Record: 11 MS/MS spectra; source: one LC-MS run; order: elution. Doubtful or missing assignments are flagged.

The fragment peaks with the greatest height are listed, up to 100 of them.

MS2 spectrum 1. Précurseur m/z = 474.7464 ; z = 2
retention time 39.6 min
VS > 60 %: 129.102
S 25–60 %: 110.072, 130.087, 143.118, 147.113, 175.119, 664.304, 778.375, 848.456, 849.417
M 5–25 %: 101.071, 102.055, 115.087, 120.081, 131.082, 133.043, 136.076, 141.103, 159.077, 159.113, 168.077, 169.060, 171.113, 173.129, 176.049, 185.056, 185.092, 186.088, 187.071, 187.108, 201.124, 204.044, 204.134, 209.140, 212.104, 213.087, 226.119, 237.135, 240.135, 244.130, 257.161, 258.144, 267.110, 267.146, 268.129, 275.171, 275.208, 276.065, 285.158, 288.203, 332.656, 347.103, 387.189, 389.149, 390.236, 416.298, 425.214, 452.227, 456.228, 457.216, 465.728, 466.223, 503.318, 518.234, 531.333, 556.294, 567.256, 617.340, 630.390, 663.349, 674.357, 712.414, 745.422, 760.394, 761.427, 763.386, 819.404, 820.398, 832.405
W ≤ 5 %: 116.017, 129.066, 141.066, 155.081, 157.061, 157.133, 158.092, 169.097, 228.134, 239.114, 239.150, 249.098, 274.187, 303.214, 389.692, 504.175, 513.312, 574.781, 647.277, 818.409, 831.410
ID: VADC[Carbamidomethyl]LDKK - very strong
Peak labels:
y1-H2O 129.102
y1-NH3 130.087
Imm-C(cam) 133.043
a2 143.118
y1 147.113
b2 171.113
a3 258.144
b3-H2O 268.129
y2 275.208
int(ADC[Carbamidomethyl]) 347.103
int(DC[Carbamidomethyl]L) 389.149
y6(2+) 389.692
y3 390.236
y7(2+) 425.214
y4 503.318
int(DC[Carbamidomethyl]LD) 504.175
y5 663.349
y6 778.375
y7-H2O 831.410
y7 849.417

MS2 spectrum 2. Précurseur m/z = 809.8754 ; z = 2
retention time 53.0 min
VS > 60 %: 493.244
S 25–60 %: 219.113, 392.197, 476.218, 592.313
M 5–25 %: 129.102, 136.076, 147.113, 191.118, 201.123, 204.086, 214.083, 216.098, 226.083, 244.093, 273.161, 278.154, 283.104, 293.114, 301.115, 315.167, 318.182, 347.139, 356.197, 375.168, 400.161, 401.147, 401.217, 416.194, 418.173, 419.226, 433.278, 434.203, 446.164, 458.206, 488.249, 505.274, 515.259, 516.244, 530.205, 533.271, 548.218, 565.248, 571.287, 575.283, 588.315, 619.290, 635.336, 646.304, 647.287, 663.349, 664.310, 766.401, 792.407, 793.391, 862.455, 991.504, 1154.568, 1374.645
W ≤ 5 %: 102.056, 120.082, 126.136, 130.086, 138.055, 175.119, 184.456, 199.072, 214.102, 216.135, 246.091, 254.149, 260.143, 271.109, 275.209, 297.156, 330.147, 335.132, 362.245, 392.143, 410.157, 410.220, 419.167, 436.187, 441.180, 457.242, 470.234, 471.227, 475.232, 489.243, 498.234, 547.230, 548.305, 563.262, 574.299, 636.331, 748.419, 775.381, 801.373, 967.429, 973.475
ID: ENGYYENLSDASKK as its M+1 isotope - very strong
Peak labels:
a1 102.056
y1-H2O 129.102
y1-NH3 130.086
Imm-Y 136.076
y1 147.113
a2 216.098
b2-H2O 226.083
b2 244.093
y2 275.209
b3-H2O 283.104
b3 301.115
y3 362.245
y4 433.278
b4-H2O 446.164
y5 548.305
y6 635.336
y7 748.419
y8 862.455
y9 991.504
y10 1154.568
y12 1374.645

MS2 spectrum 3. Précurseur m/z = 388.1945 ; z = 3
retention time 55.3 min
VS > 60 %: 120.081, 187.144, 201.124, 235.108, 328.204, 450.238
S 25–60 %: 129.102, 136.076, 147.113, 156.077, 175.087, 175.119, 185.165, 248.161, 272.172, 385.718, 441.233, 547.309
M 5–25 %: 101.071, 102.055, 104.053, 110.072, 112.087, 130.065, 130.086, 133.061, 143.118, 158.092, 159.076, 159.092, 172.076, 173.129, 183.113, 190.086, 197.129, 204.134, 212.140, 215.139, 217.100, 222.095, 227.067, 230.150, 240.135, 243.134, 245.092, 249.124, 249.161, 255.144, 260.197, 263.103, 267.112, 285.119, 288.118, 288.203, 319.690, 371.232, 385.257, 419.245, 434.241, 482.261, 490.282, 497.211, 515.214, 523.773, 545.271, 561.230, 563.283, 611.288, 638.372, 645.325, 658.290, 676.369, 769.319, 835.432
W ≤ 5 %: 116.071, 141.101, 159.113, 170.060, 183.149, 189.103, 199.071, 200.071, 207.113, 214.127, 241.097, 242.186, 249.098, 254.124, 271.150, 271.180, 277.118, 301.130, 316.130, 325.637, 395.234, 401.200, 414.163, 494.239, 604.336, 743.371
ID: DFEDNRIPR as its M+1 isotope - very strong
Peak labels:
Imm-E 102.055
Imm-R-NH3 112.087
Imm-F 120.081
y1-NH3 158.092
y1 175.119
a2 235.108
b2-H2O 245.092
y2-NH3 255.144
b2 263.103
y4(2+) 271.180
y2 272.172
y5-NH3(2+) 319.690
y5(2+) 328.204
y3 385.257
y6(2+) 385.718
y7-H2O(2+) 441.233
y7(2+) 450.238
y8(2+) 523.773
y5-NH3 638.372

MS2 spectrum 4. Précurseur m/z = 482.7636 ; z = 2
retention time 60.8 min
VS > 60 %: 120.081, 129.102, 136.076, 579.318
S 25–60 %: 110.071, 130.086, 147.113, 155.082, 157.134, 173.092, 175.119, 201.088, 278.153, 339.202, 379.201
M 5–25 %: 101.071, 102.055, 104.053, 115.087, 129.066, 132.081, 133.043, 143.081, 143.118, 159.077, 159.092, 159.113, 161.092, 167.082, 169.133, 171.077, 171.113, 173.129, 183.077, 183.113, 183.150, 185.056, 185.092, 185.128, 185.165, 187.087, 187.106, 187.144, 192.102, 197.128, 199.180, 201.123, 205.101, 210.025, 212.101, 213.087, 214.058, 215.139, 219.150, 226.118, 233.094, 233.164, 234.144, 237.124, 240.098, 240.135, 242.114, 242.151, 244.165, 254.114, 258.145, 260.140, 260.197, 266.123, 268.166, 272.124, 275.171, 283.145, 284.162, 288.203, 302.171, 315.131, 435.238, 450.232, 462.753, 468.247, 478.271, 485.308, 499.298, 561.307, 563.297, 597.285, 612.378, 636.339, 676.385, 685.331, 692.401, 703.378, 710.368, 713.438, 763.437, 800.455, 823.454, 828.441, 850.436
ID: EAAITVTMK as its M+1 isotope - very strong
Peak labels:
a1 102.055
Imm-M 104.053
y1-H2O 129.102
y1-NH3 130.086
y1 147.113
a2 173.092
b2-H2O 183.077
b2 201.088
b3-H2O 254.114
b3 272.124
y2 278.153
int(TVT-H2O) 284.162
int(TVT) 302.171
y3 379.201
b5-H2O 468.247
y4 478.271
y5-H2O 561.307
y5 579.318
y6 692.401
y7 763.437

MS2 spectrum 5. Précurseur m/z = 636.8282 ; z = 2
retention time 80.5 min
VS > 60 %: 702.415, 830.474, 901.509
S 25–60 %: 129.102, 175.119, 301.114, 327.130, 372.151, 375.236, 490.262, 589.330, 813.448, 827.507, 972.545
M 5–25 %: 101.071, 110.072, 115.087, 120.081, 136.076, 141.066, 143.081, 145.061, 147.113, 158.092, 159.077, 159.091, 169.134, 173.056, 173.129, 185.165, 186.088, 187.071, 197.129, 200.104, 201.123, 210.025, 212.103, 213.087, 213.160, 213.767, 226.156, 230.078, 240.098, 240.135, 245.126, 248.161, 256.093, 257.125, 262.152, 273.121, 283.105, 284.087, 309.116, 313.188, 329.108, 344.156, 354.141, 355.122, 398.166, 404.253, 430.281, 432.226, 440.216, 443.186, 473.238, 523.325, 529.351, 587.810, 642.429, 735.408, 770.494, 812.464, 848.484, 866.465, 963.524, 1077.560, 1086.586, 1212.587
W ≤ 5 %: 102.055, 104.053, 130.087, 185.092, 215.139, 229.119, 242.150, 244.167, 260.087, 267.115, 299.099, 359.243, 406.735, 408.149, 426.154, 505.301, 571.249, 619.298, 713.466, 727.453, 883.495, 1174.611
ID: ADNAAQLVDLS[Formyl]K - strong
Peak labels:
Imm-Q 101.071
int(AA-CO) 115.087
y1-H2O 129.102
y1-NH3 130.087
int(AA) 143.081
y1 147.113
int(NA-CO) 158.092
a2 159.077
int(LV-CO) 185.165
int(NA) 186.088
b2 187.071
int(AQ) 200.104
int(DL-CO) 201.123
int(LV) 213.160
int(DL) 229.119
int(DN) 230.078
int(QL) 242.150
int(NAA) 257.125
a3 273.121
b3-H2O 283.105
b3-NH3 284.087
b3 301.114
int(AQL) 313.188
a4 344.156
b4-H2O 354.141
b4-NH3 355.122
b4 372.151
y7-H2O(2+) 406.735
b5-NH3 426.154
b5 443.186
b6 571.249
y5 589.330
y6 702.415
y7-H2O 812.464
y7-NH3 813.448
y7 830.474
y8-H2O 883.495
y8 901.509
y9 972.545
y10 1086.586

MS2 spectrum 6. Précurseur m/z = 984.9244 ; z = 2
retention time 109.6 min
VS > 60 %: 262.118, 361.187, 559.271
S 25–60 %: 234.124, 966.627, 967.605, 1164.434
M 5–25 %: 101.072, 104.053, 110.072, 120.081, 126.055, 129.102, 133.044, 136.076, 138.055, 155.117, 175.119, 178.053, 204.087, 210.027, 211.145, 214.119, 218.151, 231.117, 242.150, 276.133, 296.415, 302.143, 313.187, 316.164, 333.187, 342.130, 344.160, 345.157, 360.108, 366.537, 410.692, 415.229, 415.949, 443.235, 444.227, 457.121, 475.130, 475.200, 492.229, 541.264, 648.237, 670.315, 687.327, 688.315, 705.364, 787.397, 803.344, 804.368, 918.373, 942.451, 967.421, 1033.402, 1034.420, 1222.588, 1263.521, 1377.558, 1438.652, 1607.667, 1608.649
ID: NFVMVNVMDDDEPEDAK as its M+1 isotope - very strong
Peak labels:
Imm-M 104.053
Imm-F 120.081
y1-H2O 129.102
int(VN) 214.119
y2 218.151
int(VM) 231.117
a2 234.124
b2 262.118
int(VNV) 313.187
a3 333.187
int(DEP) 342.130
b3-NH3 344.160
b3 361.187
int(VMVN) 444.227
int(DDDE) 475.130
b4-NH3 475.200
b4 492.229
y5-H2O 541.264
y5 559.271
y6-H2O 670.315
b6-H2O 687.327
y6 688.315
y7 803.344
y8 918.373
y9 1033.402
y10 1164.434
y11 1263.521
y12 1377.558
y14 1607.667

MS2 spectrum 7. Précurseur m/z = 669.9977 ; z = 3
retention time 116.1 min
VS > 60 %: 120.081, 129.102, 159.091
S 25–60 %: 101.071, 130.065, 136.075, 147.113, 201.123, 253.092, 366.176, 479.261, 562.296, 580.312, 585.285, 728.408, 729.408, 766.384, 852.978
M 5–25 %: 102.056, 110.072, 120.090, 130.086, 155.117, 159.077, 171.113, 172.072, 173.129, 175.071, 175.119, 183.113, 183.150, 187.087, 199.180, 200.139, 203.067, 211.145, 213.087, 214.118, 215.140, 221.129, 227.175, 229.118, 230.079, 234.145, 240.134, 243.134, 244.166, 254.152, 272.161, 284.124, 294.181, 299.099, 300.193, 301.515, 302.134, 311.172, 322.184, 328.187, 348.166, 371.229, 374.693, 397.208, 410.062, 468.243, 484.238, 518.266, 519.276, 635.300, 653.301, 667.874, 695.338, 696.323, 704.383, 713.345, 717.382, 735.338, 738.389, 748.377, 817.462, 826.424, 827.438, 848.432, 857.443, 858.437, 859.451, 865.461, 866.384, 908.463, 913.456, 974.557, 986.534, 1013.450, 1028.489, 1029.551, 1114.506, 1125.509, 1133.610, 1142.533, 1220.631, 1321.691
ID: HDIITWVNDSLQTSYSK as its M+1 isotope - very strong
Peak labels:
Imm-Q 101.071
Imm-H 110.072
y1-H2O 129.102
y1-NH3 130.086
Imm-Y 136.075
y1 147.113
Imm-W 159.091
y2 234.145
b4(2+) 240.134
b2 253.092
b3-H2O 348.166
b3 366.176
b6-H2O(2+) 374.693
y3 397.208
b4 479.261
y4 484.238
b5-H2O 562.296
b5 580.312
y5 585.285
y6-H2O 695.338
y6-NH3 696.323
y6 713.345
a6 738.389
b6-H2O 748.377
b6 766.384
y7 826.424
b7 865.461
y8 913.456
y9 1028.489
y10-NH3 1125.509
y10 1142.533

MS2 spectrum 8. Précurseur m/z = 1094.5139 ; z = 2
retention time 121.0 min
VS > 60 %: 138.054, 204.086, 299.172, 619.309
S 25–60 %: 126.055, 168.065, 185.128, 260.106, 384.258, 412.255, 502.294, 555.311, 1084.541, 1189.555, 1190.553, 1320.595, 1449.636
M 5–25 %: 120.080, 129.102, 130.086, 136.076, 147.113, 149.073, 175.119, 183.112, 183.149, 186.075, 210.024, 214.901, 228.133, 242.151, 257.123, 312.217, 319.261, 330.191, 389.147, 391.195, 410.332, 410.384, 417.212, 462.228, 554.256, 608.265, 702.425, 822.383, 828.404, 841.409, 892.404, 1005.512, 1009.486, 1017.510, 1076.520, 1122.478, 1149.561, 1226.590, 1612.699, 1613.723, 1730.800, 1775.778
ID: LANLYYEMGDADESLNQIK as its M+1 isotope - very strong
Peak labels:
y1-H2O 129.102
y1-NH3 130.086
Imm-Y 136.076
y1 147.113
b2 185.128
b3 299.172
a4 384.258
int(NLY) 391.195
b4 412.255
int(ANLY) 462.228
y4 502.294
int(NLYY) 554.256
y6 702.425
y9 1017.510
y11 1189.555
y11+i 1190.553
y12 1320.595
y13 1449.636
y14 1612.699
y15 1775.778

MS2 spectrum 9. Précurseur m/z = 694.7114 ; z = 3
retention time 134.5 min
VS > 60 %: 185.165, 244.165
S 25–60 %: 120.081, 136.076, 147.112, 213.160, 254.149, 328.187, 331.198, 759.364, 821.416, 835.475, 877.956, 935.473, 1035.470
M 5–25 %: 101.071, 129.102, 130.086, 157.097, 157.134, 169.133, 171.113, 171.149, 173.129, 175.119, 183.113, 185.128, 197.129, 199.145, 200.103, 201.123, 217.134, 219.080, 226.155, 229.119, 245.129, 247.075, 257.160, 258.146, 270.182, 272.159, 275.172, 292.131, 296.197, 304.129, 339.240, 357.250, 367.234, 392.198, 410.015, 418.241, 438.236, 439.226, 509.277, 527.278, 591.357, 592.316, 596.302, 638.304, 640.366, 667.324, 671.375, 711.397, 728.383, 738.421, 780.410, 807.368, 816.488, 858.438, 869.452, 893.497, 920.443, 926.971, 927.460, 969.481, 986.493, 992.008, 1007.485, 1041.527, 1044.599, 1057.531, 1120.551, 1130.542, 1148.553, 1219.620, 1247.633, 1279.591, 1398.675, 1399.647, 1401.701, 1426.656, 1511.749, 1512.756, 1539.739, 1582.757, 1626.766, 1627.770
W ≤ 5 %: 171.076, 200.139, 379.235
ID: LASLPVVSSGIAQVYSAYQK as its M+1 isotope - very strong
Peak labels:
Imm-Q 101.071
y1-H2O 129.102
y1-NH3 130.086
Imm-Y 136.076
y1 147.112
a2 157.134
b2 185.128
a3 244.165
b3-H2O 254.149
y2-H2O 257.160
y2-NH3 258.146
b3 272.159
y2 275.172
int(PVV) 296.197
b4-H2O 367.234
y3 438.236
y4 509.277
y5 596.302
y6 759.364
y7 858.438
y8 986.493
y9 1057.531
y13 1401.701

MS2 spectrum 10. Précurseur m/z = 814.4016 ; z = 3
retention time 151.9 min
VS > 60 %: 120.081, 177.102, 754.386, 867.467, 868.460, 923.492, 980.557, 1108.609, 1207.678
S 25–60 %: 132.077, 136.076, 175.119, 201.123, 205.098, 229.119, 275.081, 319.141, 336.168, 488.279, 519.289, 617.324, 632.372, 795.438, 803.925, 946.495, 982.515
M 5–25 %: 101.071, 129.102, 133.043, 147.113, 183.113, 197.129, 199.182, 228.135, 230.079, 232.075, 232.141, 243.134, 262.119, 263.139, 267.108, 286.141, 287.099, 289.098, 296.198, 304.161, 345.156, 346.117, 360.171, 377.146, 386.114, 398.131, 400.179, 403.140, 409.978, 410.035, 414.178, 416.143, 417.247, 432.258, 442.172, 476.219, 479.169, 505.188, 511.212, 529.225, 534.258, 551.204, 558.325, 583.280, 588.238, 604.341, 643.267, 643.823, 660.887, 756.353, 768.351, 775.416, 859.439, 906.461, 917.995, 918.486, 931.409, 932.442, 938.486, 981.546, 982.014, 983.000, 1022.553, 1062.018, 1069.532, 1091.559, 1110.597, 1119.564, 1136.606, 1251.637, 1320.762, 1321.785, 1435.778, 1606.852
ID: no reliable match

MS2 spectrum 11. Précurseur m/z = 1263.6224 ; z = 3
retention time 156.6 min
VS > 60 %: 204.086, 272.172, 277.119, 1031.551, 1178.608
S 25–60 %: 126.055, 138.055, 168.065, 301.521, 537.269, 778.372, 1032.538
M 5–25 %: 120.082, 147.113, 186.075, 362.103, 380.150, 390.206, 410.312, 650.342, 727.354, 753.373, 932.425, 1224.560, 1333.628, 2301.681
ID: FEIPTSAEYRDNTVVTTDIENNVFPANVLFNEK as its M+2 isotope - weak
Peak labels:
Imm-F 120.082
y1 147.113
b2 277.119
b3 390.206
y4 537.269
y5 650.342
y9 1031.551
y10 1178.608

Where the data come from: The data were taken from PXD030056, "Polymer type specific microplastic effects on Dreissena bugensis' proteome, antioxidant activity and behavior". Material from Dreissena rostriformis bugensis was analysed. Sample details: material: digestive gland. Digestion protease: trypsin. Acquisition was done on Q Exactive HF-X.